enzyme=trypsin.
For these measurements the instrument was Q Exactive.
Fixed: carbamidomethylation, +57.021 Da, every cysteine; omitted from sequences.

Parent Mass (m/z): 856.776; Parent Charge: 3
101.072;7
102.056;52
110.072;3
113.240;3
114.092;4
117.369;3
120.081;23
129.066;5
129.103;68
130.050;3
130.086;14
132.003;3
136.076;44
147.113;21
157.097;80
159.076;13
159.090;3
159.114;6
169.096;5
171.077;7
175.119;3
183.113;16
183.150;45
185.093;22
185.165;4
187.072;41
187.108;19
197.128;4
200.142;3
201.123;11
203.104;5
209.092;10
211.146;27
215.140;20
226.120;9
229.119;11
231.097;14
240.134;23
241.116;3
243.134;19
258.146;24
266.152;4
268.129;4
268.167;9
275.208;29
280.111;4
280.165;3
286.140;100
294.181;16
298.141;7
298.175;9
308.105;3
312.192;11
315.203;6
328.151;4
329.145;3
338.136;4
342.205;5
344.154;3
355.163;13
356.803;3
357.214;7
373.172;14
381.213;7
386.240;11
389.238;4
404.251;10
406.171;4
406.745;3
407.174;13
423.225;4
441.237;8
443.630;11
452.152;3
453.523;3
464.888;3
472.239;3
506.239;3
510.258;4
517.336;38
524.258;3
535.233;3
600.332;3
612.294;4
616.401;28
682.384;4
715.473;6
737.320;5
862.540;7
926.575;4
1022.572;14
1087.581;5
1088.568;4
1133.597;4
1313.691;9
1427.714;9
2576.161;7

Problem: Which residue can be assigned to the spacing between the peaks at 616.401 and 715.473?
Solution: Observed difference: 99.072. Matching residue: valine (V). Residue mass: 99.068.

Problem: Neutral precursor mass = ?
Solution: From (m/z − 1.00728) × 3 we get 2567.306 Da.

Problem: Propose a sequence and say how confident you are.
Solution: VGEVSPITETGANYQCFVVLEKK
Posterior probability: 90%
Lower-ranked matches: VGESVPITETGANYQCFVVLEKK - 10%
Two adjacent residues could be the other way round.

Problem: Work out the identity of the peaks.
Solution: imm. Q (101.072), imm. E (102.056), imm. F (120.081), internal GA (129.066), a2 (129.103), y1-NH3 (130.086), imm. Y (136.076), y1 (147.113), b2 (157.097), internal TG (159.076), internal VS-CO (159.114), internal VS-H2O (169.096), internal PI-CO (183.150), internal SP (185.093), internal GE (187.072), internal VS (187.108), internal IT-H2O (197.128), internal EV-CO (201.123), internal TE-CO (203.104), internal PI (211.146), internal IT (215.140), internal EV (229.119), internal TE (231.097), internal LE (243.134), a3 (258.146), b3-H2O (268.129), y2 (275.208), internal CF-CO (280.111), internal SPI-H2O (280.165), b3 (286.140), internal PIT-H2O (294.181), internal SPI (298.175), internal CF (308.105), internal PIT (312.192), internal VLE (342.205), internal TGAN (344.154), internal GEVS (373.172), y3-H2O (386.240), y3 (404.251), internal NYQ (406.171), internal CFV (407.174), internal PITE (441.237), b5 (472.239), y4 (517.336), internal QCFV (535.233), y5 (616.401), b7 (682.384), y6 (715.473), y7 (862.540), y8 (1022.572), y9-NH3 (1133.597), y10 (1313.691)

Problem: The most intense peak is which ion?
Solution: m/z 286.140 represents b3, namely the first 3 residues (VGE), charge 1+.

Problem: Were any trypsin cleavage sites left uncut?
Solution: 1, C-terminal to K22.